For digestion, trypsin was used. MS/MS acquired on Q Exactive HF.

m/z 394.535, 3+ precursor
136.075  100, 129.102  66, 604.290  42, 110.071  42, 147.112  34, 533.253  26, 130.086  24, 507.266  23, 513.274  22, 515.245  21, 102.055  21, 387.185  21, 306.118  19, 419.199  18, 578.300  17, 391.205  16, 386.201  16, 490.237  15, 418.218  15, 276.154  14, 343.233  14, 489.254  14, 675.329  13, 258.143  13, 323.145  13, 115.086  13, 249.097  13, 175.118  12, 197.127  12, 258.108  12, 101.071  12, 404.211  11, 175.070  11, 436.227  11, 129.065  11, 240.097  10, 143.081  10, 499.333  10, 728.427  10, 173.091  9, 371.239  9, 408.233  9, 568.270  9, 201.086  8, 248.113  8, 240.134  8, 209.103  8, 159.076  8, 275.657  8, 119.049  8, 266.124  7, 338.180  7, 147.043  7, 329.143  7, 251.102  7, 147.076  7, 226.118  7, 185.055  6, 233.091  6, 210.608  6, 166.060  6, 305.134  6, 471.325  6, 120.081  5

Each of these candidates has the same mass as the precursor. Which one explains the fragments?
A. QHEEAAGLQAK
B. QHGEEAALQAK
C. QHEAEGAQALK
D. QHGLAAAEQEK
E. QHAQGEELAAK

Option D, QHGLAAAEQEK.

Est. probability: 0.99
Assignments:
mz,ion
101.071,a1
102.055,imm E
110.071,imm H
115.086,AA-CO internal
129.102,y1-H2O
130.086,y1-NH3
143.081,AA internal
147.112,y1
173.091,AE-CO internal
201.086,AE internal
240.097,EQ-H2O internal
248.113,b2-H2O
249.097,b2-NH3
258.108,EQ internal
258.143,y2-H2O
266.124,b2
276.154,y2
305.134,b3-H2O
306.118,b3-NH3
323.145,b3
329.143,AEQ internal
386.201,y3-H2O
387.185,y3-NH3
404.211,y3
408.233,a4
418.218,b4-H2O
419.199,b4-NH3
436.227,b4
489.254,b5-H2O
490.237,b5-NH3
507.266,b5
515.245,y4-H2O
533.253,y4
578.300,b6
604.290,y5
675.329,y6